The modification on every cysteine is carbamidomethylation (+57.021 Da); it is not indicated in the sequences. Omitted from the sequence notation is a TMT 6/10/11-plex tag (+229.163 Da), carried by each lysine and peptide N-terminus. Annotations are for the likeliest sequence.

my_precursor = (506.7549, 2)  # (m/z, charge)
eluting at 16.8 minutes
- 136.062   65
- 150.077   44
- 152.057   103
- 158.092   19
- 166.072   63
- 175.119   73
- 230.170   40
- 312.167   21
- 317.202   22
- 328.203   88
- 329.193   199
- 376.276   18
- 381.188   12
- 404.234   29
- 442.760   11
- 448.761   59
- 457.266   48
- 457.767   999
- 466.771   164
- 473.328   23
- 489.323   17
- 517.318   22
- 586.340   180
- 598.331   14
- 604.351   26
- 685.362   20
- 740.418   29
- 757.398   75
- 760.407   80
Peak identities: y1-17 at 158.09 | y1 at 175.12 | whole tag at 230.17 | y3-17 at 312.17 | b1 at 317.20 | y3 at 329.19 | b2 at 404.23 | parent-98^2 at 457.77 | a3 at 489.32 | b3 at 517.32 | b4-98 at 586.34 | y6-98 at 598.33 | b6-98 at 740.42
Best match: SSLS[Phospho]PGR, 95%
Mods: phosphorylation on S4
Precursor error: -0.1 ppm
Cleavages seen: 5 of 6
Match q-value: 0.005
Neutral mass: 1011.495 Da
Residues the ladder does not order: P5-G6

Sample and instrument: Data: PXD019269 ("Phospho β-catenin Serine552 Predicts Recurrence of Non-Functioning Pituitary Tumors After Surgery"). Taxon: Homo sapiens. The sample: material: pituitary tumour tissue; clinical group: non-functioning pituitary tumour; extract: TiO2 phosphopeptide enrichment; tmt channels: non-invasive/non-recurrent (126), invasive (127, 129), recurrent (130); fraction: bRPLC fraction 8. Enzymatic digestion was performed using trypsin. MS/MS on LTQ Orbitrap, fragmentation by HCD.